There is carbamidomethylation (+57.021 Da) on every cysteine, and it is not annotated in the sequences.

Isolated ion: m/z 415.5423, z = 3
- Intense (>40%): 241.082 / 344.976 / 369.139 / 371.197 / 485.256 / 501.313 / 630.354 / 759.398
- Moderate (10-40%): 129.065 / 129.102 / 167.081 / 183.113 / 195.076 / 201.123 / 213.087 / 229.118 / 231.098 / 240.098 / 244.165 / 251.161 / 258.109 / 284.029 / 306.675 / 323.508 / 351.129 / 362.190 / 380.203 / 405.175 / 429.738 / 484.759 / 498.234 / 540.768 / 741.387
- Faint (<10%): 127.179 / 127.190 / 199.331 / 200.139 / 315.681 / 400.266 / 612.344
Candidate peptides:
1. EEQVEETRPK	0.98
Elemental formula: C51H85N15O21
Precursor error: +0.5 ppm
Bond coverage: 6 of 9
Protein match: Failed axon connections-like (FAXC, A0A2B4RTU5)
Residues: 298-307
Organism: Stylophora pistillata
Cleavage: one end was not made by the enzyme
Order taken from the database: E1-Q3, P9-K10
Assigned peaks: 129.10 = y1-H2O, 201.12 = internal-VE-CO, 229.12 = internal-VE, 231.10 = a2, 240.10 = internal-EQ-H2O, 241.08 = b2-H2O, 244.17 = y2, 251.16 = y4 2+, 258.11 = internal-EQ, 306.68 = y5-H2O 2+, 315.68 = y5 2+, 369.14 = b3-H2O, 371.20 = y6-H2O 2+, 380.20 = y6 2+, 400.27 = y3, 429.74 = y7 2+, 484.76 = y8-H2O 2+, 485.26 = y8-NH3 2+, 501.31 = y4, 612.34 = y5-H2O, 630.35 = y5, 741.39 = y6-H2O, 759.40 = y6

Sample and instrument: The protease here was trypsin. Ions fragmented via HCD.